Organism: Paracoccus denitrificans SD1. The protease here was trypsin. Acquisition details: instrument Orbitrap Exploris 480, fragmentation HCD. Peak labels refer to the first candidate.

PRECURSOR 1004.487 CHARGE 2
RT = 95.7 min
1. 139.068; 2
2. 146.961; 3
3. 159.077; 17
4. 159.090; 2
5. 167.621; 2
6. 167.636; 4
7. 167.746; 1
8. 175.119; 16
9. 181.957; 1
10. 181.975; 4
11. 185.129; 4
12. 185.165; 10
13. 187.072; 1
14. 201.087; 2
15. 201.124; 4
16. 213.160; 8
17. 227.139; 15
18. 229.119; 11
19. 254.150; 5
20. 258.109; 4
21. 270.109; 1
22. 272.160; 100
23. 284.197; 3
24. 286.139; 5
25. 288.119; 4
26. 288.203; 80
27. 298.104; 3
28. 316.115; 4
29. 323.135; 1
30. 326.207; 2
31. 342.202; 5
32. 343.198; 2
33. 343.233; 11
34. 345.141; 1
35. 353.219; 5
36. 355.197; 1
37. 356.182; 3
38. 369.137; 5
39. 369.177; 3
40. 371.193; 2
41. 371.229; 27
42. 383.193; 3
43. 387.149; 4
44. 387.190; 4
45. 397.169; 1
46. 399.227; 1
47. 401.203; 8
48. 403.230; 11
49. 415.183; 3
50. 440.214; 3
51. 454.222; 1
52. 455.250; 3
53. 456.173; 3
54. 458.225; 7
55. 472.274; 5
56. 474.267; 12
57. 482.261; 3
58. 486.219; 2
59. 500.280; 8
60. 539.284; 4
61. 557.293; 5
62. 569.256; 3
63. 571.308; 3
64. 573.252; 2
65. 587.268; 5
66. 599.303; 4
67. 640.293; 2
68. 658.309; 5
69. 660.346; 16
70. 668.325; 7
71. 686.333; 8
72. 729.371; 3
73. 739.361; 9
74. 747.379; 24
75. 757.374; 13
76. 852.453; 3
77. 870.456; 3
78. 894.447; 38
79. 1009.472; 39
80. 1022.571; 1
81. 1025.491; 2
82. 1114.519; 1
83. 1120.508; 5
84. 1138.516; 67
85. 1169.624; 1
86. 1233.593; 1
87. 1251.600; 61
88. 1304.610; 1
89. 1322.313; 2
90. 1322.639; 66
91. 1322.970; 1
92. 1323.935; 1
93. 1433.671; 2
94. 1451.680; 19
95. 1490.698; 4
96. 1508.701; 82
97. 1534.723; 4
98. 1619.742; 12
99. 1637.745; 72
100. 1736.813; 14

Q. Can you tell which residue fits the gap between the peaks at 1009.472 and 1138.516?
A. The two peaks differ by 129.044; this matches glutamate (E), residue mass 129.043.

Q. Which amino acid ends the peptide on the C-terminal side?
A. Arginine, symbol R.

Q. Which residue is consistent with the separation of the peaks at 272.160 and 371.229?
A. Between the peaks lies a gap of 99.069, matching valine (V), for which the residue mass is 99.068.

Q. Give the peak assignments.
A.
175.119 → y1
288.203 → y2
403.230 → y3
474.267 → y4
660.346 → y5
747.379 → y6
894.447 → y7
1009.472 → y8
1138.516 → y9
1251.600 → y10
1322.639 → y11
1451.680 → y12
1508.701 → y13
1637.745 → y14
1736.813 → y15
159.077 → b2
272.160 → b3
371.229 → b4
557.293 → b6
686.333 → b7
757.374 → b8
870.456 → b9
1114.519 → b11
729.371 → y6-H2O
1120.508 → y9-H2O
1233.593 → y10-H2O
1433.671 → y12-H2O
1490.698 → y13-H2O
1619.742 → y14-H2O
254.150 → b3-H2O
353.219 → b4-H2O
482.261 → b5-H2O
539.284 → b6-H2O
668.325 → b7-H2O
739.361 → b8-H2O
852.453 → b9-H2O
343.233 → a4
185.129 → internal AL
185.165 → internal LV-CO
187.072 → internal EG
201.087 → internal EA
201.124 → internal VE-CO
213.160 → internal LV
229.119 → internal VE
258.109 → internal GEA
284.197 → internal ALV
286.139 → internal VEG
298.104 → internal EGE-H2O
316.115 → internal EGE
342.202 → internal LVE
371.193 → internal GEAL
387.149 → internal EGEA
399.227 → internal LVEG
415.183 → internal VEGE
159.090 → immonium W

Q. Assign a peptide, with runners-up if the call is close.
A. SALVEGEALEDFSWADIR - confident, 99%

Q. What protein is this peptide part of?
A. Endonuclease (Pden_2088, A1B3T6), residues 519 to 536.